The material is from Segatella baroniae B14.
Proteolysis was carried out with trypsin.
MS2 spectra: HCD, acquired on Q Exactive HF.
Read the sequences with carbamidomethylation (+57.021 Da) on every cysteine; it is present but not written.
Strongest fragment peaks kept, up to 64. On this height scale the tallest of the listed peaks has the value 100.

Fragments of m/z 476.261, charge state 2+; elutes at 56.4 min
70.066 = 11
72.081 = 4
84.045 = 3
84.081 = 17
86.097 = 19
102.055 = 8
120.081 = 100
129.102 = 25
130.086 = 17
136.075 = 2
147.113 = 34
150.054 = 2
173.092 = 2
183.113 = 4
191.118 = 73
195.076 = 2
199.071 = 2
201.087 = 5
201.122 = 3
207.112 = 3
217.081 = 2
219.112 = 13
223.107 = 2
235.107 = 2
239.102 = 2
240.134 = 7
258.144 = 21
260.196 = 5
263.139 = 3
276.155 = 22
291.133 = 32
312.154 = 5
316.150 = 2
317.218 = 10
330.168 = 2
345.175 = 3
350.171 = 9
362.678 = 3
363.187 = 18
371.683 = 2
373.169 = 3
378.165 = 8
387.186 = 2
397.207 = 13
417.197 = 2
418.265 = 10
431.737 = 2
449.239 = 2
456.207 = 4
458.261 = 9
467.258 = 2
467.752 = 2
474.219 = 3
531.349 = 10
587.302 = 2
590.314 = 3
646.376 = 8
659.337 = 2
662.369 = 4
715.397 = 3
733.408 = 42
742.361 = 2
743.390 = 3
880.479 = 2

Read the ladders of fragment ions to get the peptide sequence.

Neutral mass 950.507 Da (precursor m/z 476.261, 2+).

y ladder, read from the C-terminal end, beginning with water plus a proton (19.018):
y1 147.113: +128.095 = K
y2 260.196: +113.083 = L/I
y3 317.218: +57.022 = G
y4 418.265: +101.047 = T
y5 531.349: +113.084 = L/I
y6 646.376: +115.027 = D
y7 733.408: +87.032 = S
y8 880.479: +147.071 = F
From the last y ion to the intact peptide (MH+): 71.04 = A

The match is the peptide AFSDLTGLK. Its calculated mass is 950.507 Da. These steps cannot tell L from I.

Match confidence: 0.99
Explained peaks:
147.113: y1
260.196: y2
317.218: y3
418.265: y4
531.349: y5
646.376: y6
733.408: y7
880.479: y8
219.112: b2
129.102: y1-H2O
130.086: y1-NH3
201.122: y4-NH3 2+
715.397: y7-H2O
431.737: y8-H2O 2+
191.118: a2
467.258: prec-H2O 2+
207.112: internal-FS-CO
235.107: internal-FS
312.154: internal-DLT-H2O
316.150: internal-SDL
330.168: internal-DLT
387.186: internal-DLTG
417.197: internal-SDLT
84.081: imm. K-NH3
86.097: imm. L/I
120.081: imm. F